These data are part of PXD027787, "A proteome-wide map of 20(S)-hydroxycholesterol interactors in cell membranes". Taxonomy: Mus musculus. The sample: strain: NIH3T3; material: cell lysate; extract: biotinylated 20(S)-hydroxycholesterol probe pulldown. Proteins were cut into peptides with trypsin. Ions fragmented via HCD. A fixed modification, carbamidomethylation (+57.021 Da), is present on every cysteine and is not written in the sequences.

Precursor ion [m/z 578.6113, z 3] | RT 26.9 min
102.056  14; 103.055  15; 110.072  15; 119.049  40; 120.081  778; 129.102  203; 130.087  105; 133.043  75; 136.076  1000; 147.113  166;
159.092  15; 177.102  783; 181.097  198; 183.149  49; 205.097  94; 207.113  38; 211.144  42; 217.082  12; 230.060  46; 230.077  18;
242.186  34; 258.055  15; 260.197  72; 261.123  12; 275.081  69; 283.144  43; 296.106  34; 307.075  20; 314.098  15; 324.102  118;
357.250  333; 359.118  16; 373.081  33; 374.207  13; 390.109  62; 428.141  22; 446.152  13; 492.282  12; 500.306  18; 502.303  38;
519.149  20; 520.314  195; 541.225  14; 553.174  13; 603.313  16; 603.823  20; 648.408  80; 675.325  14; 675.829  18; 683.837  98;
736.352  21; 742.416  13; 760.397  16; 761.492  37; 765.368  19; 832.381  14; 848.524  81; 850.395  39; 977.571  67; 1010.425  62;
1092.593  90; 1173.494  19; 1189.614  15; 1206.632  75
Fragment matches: 147.11 y1 +K, 260.20 y2 +L, 357.25 y3 +P, 520.31 y4 +Y, 648.41 y5 +K, 761.49 y6 +I, 848.52 y7 +S, 977.57 y8 +E, 1092.59 y9 +D, 1206.63 y10 +N, 603.82 y10++, 683.84 y11++ +C, 765.37 y12++ +Y, 205.10 b2 +GF, 129.10 y1-H2O, 130.09 y1-NH3, 242.19 y2-H2O, 502.30 y4-H2O, 1189.61 y10-NH3, 675.33 y11-NH3++, 177.10 a2, 183.15 int PL-CO, 211.14 int PL, 217.08 int ES, 230.08 int ND, 261.12 int YP, 275.08 int CN, 296.11 int YC-CO, 324.10 int YC, 359.12 int NDE, 374.21 int YPL, 390.11 int CND, 446.15 int NDES, 492.28 int SIKY, 519.15 int CNDE, 553.17 int YCND, 102.06 imm E, 120.08 imm F, 133.04 imm C(cam), 136.08 imm Y, 675.83 y11-NH3++ iso1
Peptide: GFYCNDESIKYPLK
Probability: 0.99
Mods: only the fixed ones
Monoisotopic mass: 1732.8131 Da
Error: -0.6 ppm
Matched intensity: 87%
Bonds covered: 12 of 13
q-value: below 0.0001
From protein: Phospholipid phosphatase 3 (Plpp3, Q99JY8)
Protein positions: 65-78
Neutral mass: 1732.812 Da
Residues the ladder does not order: G1-F2